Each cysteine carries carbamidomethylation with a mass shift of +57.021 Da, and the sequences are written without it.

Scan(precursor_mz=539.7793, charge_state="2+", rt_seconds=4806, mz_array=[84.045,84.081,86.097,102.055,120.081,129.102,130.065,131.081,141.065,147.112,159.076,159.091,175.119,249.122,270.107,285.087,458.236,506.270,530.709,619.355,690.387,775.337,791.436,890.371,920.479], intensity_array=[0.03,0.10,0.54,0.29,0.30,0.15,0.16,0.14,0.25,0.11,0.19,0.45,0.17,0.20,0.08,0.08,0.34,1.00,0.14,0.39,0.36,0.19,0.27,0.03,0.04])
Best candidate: GTETALPYAR
Probability: 99%
Mods: none | Chemical formula: C47H75N13O16 | Calculated monoisotopic mass: 1077.5455 Da | Precursor mass error: -1.3 ppm | Backbone bonds with an ion: 6 of 9 | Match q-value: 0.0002 | Protein: Sigma factor AlgU negative regulatory protein (mucA, Q88MZ0) | Observed mass: 1077.544 Da | Residues whose order the peaks leave open: G1-T2, P7-A9
Fragment annotation: 506.270 -> y(4), 86.097 -> immonium L/I, 619.355 -> y(5), 690.387 -> y(6), 102.055 -> immonium E, 791.436 -> y(7), 141.065 -> b(2)-H2O, 159.076 -> b(2), 175.119 -> y(1), 131.081 -> a(2), 270.107 -> b(3)-H2O, 920.479 -> y(8), 84.045 -> immonium E-H2O

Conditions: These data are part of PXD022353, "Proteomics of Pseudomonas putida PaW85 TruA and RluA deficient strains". In terms of species, the sample is from Pseudomonas putida KT2440. Digest: trypsin. Tandem mass spectra were obtained on LTQ Orbitrap XL.